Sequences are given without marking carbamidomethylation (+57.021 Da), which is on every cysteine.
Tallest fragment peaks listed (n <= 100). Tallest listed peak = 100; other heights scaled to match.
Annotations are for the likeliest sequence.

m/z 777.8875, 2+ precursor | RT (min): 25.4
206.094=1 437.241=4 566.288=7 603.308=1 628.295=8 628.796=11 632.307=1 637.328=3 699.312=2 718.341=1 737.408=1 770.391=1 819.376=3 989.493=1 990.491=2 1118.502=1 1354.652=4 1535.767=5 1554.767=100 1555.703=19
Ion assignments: 566.288 -> b5+, 603.308 -> y5+, 628.295 -> y11++, 628.796 -> y11++ M+1, 637.328 -> b6+, 718.341 -> y6+, 819.376 -> y7+, 989.493 -> y9+, 1354.652 -> y12+, 1554.767 -> parent+
Sequence: SLVHEAVTDDEIAR (confident)
Mods: none
Precursor error: -5.2 ppm
Explained intensity: 79%
Bond coverage: 7 of 13
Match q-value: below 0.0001
Neutral mass: 1553.760 Da

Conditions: enzyme=trypsin.